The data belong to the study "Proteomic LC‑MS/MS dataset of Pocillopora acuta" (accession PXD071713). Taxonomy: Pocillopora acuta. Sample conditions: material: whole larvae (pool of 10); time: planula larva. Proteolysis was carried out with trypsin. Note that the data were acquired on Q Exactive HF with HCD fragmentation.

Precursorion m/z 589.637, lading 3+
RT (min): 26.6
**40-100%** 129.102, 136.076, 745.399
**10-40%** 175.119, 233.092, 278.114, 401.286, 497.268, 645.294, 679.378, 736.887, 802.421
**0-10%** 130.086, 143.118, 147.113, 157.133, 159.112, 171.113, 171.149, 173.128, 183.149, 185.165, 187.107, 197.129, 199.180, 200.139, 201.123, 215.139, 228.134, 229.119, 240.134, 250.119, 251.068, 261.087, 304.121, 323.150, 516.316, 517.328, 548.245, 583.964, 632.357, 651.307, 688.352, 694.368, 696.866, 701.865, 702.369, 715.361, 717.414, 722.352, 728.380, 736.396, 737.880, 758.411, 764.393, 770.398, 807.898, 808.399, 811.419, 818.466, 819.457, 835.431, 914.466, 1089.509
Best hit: YNPERWNKYDLIR
Assignment confidence: near certain
Chemical formula: C81H119N23O22 | Monoisotopic mass: 1765.8900 Da | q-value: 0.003 | Protein match: Uncharacterized protein (pdam_00000503, A0A3M6TYH7) | Residues: 186-198 | Observed mass: 1765.889 Da | Residues whose order the peaks leave open: R5-K8
Peaks accounted for: 136.076 = immonium Y, 175.119 = y1, 201.123 = DL-CO internal, 229.119 = DL internal, 250.119 = a2, 261.087 = b2-NH3, 278.114 = b2, 401.286 = y3, 497.268 = y11+++, 516.316 = y4, 583.964 = p-NH3+++, 632.357 = y9++, 679.378 = y5, 696.866 = y10++, 736.396 = y11-H2O++, 736.887 = y11-NH3++, 745.399 = y11++, 802.421 = y12++, 811.419 = PERWNK internal